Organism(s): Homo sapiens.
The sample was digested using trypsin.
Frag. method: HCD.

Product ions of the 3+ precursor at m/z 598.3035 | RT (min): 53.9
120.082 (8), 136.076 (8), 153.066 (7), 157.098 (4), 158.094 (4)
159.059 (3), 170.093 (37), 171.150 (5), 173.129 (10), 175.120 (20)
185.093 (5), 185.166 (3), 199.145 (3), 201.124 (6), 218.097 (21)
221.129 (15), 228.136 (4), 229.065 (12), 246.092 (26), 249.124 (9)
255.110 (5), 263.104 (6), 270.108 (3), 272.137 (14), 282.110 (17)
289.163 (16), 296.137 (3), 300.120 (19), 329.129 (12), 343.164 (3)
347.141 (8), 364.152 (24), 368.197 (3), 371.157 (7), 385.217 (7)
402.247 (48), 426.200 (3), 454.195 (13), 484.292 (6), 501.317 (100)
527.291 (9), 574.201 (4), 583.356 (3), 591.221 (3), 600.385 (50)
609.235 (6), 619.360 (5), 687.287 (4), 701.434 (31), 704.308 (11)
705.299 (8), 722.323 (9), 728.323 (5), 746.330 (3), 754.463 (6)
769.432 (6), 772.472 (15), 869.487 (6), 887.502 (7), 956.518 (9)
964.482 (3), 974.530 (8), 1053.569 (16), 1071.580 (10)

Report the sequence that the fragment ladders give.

For the precursor at m/z 598.3035 in charge state 3+, the neutral mass is 1791.889 Da.

We read the y series from the C-terminus, starting from water plus a proton (19.018):
y1 175.120: +156.102 = R
y2 289.163: +114.043 = N
y3 402.247: +113.084 = L/I
y4 501.317: +99.070 = V
y5 600.385: +99.068 = V
y6 701.434: +101.049 = T
y7 772.472: +71.038 = A
y8 887.502: +115.030 = D
y9 974.530: +87.028 = S
y10 1071.580: +97.050 = P
Step from the last y ion to MH+: 721.32 = a stretch that the mass alone does not identify

We read the b series from the N-terminus, starting from a proton (1.007):
b2 246.092: +245.085 = perhaps M + N (order unknown)
b3 347.141: +101.049 = T
b5 609.235: +262.094 = perhaps D + F, or M + M (order unknown)
b6 722.323: +113.088 = L/I

Together the steps give [245.085]T[262.094]LPSDATVVLNR, with each open stretch written as its mass. I and L are not distinguished.

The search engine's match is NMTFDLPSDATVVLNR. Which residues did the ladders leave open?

NM accounts for the 245.085 gap (calc. 245.083).
FD accounts for the 262.094 gap (calc. 262.095).
Calculated mass 1791.883 Da; observed 1791.889 Da.

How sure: confident
Marked peaks: [(120.08, "immonium F"), (157.10, "internal-PS-28"), (158.09, "y1-17"), (171.15, "internal-VV-28"), (173.13, "internal-TV-28"), (175.12, "y1"), (185.09, "internal-PS"), (199.15, "internal-VV"), (201.12, "internal-TV"), (218.10, "a2"), (221.13, "internal-TF-28"), (228.14, "internal-LN"), (229.07, "b2-17"), (246.09, "b2"), (249.12, "internal-TF"), (263.10, "internal-FD"), (272.14, "y2-17"), (282.11, "internal-PSD-18"), (289.16, "y2"), (300.12, "internal-PSD"), (329.13, "b3-18"), (347.14, "b3"), (364.15, "internal-TFD"), (371.16, "internal-PSDA"), (385.22, "y3-17"), (402.25, "y3"), (484.29, "y4-17"), (501.32, "y4"), (527.29, "y10-18^2+"), (583.36, "y5-17"), (591.22, "b5-18"), (600.39, "y5"), (609.24, "b5"), (701.43, "y6"), (704.31, "b6-18"), (705.30, "b6-17"), (722.32, "b6"), (754.46, "y7-18"), (772.47, "y7"), (869.49, "y8-18"), (887.50, "y8"), (956.52, "y9-18"), (974.53, "y9"), (1053.57, "y10-18"), (1071.58, "y10")]